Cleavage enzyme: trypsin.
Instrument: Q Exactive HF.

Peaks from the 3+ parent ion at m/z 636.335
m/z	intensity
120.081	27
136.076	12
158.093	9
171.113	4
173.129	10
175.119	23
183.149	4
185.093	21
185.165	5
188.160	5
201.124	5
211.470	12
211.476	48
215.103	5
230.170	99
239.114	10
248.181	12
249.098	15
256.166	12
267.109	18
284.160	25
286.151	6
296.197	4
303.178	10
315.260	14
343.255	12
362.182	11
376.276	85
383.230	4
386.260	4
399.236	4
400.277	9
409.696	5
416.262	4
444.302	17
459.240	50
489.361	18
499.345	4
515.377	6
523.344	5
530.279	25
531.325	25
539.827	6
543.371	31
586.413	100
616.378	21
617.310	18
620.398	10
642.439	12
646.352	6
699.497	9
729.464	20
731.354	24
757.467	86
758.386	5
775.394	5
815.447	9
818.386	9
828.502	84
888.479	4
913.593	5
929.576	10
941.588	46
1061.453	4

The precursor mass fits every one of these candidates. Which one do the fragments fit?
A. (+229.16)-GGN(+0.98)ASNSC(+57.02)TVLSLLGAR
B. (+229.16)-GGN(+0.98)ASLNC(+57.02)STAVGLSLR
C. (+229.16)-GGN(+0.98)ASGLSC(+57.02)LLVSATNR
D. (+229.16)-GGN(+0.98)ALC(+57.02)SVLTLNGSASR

A, that is, (+229.16)-GGN(+0.98)ASNSC(+57.02)TVLSLLGAR. b and y ions with a match: 11 for A, 4 for B, 4 for C and 3 for D.

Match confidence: very likely, 95%
Labelled peaks: {"y_1-NH3": 158.09, "y_1": 175.12, "whole tag": 230.17, "y_3-NH3": 286.15, "y_3": 303.18, "y_4-NH3": 399.24, "y_4": 416.26, "b_3": 459.24, "b_4": 530.28, "y_6": 616.38, "b_5": 617.31, "y_7": 729.46, "b_6": 731.35, "b_7": 818.39, "y_9": 929.58, "b_9-H2O": 1061.45}